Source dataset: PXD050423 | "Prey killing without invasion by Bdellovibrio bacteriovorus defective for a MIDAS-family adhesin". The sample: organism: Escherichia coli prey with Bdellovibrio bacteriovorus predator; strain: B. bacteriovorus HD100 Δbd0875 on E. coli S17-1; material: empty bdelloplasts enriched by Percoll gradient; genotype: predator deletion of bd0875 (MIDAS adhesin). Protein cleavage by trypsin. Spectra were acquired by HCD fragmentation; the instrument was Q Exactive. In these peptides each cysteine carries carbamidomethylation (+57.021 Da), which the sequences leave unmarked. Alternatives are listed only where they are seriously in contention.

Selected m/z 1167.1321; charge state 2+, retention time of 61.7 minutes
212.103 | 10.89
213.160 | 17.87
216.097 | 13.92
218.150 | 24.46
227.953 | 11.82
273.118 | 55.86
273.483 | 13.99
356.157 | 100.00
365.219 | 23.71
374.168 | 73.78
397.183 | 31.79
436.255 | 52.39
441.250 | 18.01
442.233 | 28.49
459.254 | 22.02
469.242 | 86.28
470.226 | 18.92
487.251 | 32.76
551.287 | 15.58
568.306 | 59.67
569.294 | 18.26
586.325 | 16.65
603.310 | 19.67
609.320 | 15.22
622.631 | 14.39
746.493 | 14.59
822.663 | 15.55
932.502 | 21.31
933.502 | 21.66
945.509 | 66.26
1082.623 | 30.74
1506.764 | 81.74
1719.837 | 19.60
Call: TGNTIVIKPSEFTPNNAIAFAK [very likely, 90%]
Intensity explained: 78%; Bonds covered: 9 of 21; Measured neutral mass: 2332.250 Da; Cleavage: one end was not made by the enzyme
Peaks accounted for: {"218.150": "y2", "365.219": "y3", "436.255": "y4", "945.509": "y9", "1506.764": "y14", "273.118": "b3", "374.168": "b4", "487.251": "b5", "586.325": "b6", "356.157": "b4-H2O", "469.242": "b5-H2O", "470.226": "b5-NH3", "568.306": "b6-H2O", "569.294": "b6-NH3", "459.254": "a5", "212.103": "int PN", "213.160": "int IV", "216.097": "int NT", "397.183": "int PNNA", "442.233": "int KPSE"}